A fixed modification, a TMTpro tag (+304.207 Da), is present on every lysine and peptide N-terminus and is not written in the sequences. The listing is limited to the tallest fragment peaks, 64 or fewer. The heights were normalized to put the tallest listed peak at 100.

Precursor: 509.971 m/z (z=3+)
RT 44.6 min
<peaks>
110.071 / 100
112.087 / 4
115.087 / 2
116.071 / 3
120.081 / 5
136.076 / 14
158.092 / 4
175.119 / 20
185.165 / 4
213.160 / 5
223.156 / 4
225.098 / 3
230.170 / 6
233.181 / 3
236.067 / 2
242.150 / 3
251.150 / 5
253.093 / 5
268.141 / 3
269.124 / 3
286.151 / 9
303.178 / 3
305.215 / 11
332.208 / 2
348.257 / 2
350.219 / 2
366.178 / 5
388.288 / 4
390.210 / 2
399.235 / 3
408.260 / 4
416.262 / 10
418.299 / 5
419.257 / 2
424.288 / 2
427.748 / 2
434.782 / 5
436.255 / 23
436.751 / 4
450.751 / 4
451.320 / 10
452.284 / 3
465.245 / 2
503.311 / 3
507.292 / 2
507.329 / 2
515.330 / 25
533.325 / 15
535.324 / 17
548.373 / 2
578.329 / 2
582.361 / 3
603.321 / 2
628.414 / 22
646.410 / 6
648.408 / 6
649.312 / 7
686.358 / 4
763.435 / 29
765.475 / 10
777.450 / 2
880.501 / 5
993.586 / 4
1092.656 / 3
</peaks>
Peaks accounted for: 175.119 (y1 +R) | 303.178 (y2 +Q) | 416.262 (y3 +I) | 515.330 (y4 +V) | 628.414 (y5 +L) | 765.475 (y6 +H) | 880.501 (y7 +D) | 993.586 (y8 +L) | 1092.656 (y9 +V) | 436.255 (b1 +M) | 535.324 (b2 +V) | 648.408 (b3 +L) | 763.435 (b4 +D) | 450.751 (b5^2 +H) | 507.292 (b6^2 +L) | 158.092 (y1-17) | 286.151 (y2-17) | 399.235 (y3-17) | 408.260 (a1) | 507.329 (a2) | 185.165 (int(VL-28)) | 213.160 (int(VL)) | 223.156 (int(HL-28)) | 225.098 (int(DH-28)) | 242.150 (int(IQ)) | 251.150 (int(HL)) | 253.093 (int(DH)) | 350.219 (int(HLV)) | 366.178 (int(LDH)) | 465.245 (int(VLDH)) | 110.071 (immonium H) | 112.087 (immonium R-17) | 305.215 (whole tag)
Candidate: MVLDHLVIQR, 99%
Calculated monoisotopic mass: 1526.8928 Da | Bond coverage: 9 of 9

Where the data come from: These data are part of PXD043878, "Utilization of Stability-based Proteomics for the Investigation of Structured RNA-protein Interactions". The sample under study is from Homo sapiens. Conditions of this sample: strain: LNCaP; material: nuclear lysate. Proteolytic enzyme: trypsin. For these measurements the instrument was Orbitrap Exploris 480 and fragmentation was done by HCD.